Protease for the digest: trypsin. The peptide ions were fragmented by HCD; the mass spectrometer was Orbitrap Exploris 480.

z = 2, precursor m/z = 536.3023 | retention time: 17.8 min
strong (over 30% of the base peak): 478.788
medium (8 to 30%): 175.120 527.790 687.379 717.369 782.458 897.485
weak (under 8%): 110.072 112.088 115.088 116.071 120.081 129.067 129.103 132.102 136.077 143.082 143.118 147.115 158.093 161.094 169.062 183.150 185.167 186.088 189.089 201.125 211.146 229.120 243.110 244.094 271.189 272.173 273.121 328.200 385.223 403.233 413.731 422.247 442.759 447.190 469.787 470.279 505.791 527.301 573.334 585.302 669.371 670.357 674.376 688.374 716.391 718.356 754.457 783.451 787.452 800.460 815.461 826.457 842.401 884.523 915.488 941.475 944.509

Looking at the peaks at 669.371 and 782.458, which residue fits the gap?
The step is 113.087; leucine or isoleucine (L/I) has residue mass 113.084 and matches it.

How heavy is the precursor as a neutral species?
1070.590 Da, which is the difference m/z − 1.00728 multiplied by 2.

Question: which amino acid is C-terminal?
Arginine (R)

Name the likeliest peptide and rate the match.
DIRNGLIDR - almost certain, 99%

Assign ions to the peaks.
imm R-NH3	112.09
y1-NH3	158.09
y1	175.12
a2	201.13
b2	229.12
y2-NH3	273.12
b3	385.22
y3	403.23
y7-NH3^2	413.73
y7^2	422.25
y8-H2O^2	469.79
y8-NH3^2	470.28
y8^2	478.79
prec-H2O^2	527.30
prec-NH3^2	527.79
y5	573.33
b6	669.37
y6-NH3	670.36
y6	687.38
a7	754.46
b7	782.46
y7-NH3	826.46
b8	897.49

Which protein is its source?
4Fe-4S dicluster domain-containing protein (GFC01_12465, A0A6N7ISM0, Desulfofundulus thermobenzoicus), residues 55 to 63 (other genes whose proteins hold it: 1).

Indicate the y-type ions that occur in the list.
y1, y3, y5, y6, y7 and y8.

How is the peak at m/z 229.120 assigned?
For m/z 229.120, the assignment is b2: the first 2 residues (DI), charge 1+.